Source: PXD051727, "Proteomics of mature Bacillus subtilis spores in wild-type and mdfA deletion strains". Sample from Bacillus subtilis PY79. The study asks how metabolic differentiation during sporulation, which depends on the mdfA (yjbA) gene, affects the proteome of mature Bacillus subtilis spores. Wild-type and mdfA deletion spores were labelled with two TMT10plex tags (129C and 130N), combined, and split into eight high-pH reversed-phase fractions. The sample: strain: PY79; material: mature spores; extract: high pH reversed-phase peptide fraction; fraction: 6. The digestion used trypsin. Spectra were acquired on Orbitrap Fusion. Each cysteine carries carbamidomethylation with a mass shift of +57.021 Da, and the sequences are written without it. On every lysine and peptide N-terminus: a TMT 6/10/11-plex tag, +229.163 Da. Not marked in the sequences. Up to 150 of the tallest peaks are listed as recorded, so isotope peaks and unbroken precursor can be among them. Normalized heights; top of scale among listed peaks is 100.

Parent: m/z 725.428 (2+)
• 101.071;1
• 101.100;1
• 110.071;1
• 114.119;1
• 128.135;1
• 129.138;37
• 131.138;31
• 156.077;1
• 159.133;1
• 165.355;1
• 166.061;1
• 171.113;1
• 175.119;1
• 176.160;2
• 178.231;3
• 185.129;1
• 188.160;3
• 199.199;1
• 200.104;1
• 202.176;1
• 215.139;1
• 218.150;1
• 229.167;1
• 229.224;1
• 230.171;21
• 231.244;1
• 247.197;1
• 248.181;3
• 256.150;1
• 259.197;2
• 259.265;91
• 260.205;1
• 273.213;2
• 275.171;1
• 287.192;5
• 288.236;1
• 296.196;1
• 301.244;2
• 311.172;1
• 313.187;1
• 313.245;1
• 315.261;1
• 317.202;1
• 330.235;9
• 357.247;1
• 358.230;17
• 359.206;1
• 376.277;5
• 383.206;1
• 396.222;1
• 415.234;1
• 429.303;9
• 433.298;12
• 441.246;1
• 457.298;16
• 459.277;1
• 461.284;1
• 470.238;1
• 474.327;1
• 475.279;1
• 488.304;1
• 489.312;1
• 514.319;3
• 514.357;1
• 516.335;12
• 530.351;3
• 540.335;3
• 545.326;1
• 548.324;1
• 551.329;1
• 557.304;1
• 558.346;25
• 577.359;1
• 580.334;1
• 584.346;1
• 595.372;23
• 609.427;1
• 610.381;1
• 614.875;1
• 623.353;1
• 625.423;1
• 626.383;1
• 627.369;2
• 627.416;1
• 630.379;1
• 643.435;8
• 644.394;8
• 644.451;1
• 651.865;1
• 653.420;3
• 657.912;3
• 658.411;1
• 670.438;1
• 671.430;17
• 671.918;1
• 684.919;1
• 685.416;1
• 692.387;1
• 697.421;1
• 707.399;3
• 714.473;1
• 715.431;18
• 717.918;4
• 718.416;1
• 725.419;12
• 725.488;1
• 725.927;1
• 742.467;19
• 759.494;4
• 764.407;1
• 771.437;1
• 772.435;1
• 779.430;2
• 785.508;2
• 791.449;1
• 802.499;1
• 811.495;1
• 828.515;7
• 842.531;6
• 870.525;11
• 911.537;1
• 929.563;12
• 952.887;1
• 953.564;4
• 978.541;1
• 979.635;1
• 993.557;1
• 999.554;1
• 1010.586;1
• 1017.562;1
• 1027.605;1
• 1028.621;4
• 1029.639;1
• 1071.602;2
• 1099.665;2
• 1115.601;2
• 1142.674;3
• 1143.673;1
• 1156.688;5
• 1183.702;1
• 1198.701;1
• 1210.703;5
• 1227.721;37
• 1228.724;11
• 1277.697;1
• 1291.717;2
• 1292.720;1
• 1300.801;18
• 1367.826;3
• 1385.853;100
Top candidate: GAVTIAQM[Oxidation]GK
Certainty: 99%
PTMs: oxidation on M8; Formula: C57[13C]8H114N14[15N]2O18S; Theoretical neutral mass: 1448.8427 Da; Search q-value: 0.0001; Neutral mass: 1448.841 Da; Order not fixed by the main ion series: none
Assigned peaks: 101.07 -> immonium Q | 128.14 -> reporter | 129.14 -> reporter | 131.14 -> reporter | 230.17 -> tag ion | 259.20 -> a1 | 287.19 -> b1 | 313.19 -> internal IAQ | 330.24 -> a2 | 358.23 -> b2 | 376.28 -> y1 | 429.30 -> a3 | 433.30 -> y2 | 457.30 -> b3 | 516.34 -> y3-CH4SO | 530.35 -> a4 | 540.34 -> b4-H2O | 558.35 -> b4 | 580.33 -> y3 | 643.44 -> a5 | 644.39 -> y4-CH4SO | 653.42 -> b5-H2O | 671.43 -> b5 | 714.47 -> a6 | 715.43 -> y5-CH4SO | 742.47 -> b6 | 779.43 -> y5 | 828.52 -> y6-CH4SO | 842.53 -> a7 | 870.53 -> b7 | 929.56 -> y7-CH4SO | 953.56 -> b8-CH4SO | 993.56 -> y7 | 999.55 -> b8-H2O | 1010.59 -> b9-CH4SO | 1017.56 -> b8 | 1099.67 -> y9-CH4SO